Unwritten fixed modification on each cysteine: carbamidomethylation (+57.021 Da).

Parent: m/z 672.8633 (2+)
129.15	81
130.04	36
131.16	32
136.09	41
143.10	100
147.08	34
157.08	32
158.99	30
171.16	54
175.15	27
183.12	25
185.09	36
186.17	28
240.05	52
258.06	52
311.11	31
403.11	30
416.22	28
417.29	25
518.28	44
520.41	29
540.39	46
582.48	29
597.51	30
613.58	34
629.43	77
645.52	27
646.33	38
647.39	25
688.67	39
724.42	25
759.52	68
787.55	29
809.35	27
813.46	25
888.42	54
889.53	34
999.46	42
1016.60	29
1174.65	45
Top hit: GISAQEIQTGNVK
How sure: 0.99
Mods: none | Chemical formula: C56H97N17O21 | Intensity explained: 47% | Bond coverage: 8 of 12 | Taxon: Homo sapiens | Observed mass: 1343.712 Da
Ion assignments:
129.15	81 y1-H2O
130.04	36 ?
131.16	32 ?
136.09	41 ?
143.10	100 a2
147.08	34 y1
157.08	32 ?
158.99	30 ?
171.16	54 b2
175.15	27 ?
183.12	25 ?
185.09	36 ?
186.17	28 ?
240.05	52 b3-H2O
258.06	52 b3
311.11	31 b4-H2O
403.11	30 ?
416.22	28 ?
417.29	25 ?
518.28	44 y5
520.41	29 ?
540.39	46 ?
582.48	29 ?
597.51	30 ?
613.58	34 ?
629.43	77 ?
645.52	27 ?
646.33	38 y6
647.39	25 ?
688.67	39 ?
724.42	25 ?
759.52	68 y7
787.55	29 ?
809.35	27 b8-H2O
813.46	25 ?
888.42	54 y8
889.53	34 y8 isotope
999.46	42 ?
1016.60	29 y9
1174.65	45 y11

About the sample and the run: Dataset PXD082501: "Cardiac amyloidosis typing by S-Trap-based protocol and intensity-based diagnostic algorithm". Organism(s): Homo sapiens. Sample details: material: endomyocardial biopsy, amyloid-rich microdissected area; clinical group: cardiac amyloidosis; extract: S-Trap tryptic digest. Proteins were digested with trypsin. Tandem mass spectra were obtained on Orbitrap Fusion by means of HCD fragmentation. MS2 resolution: low (0.5 m/z tolerance).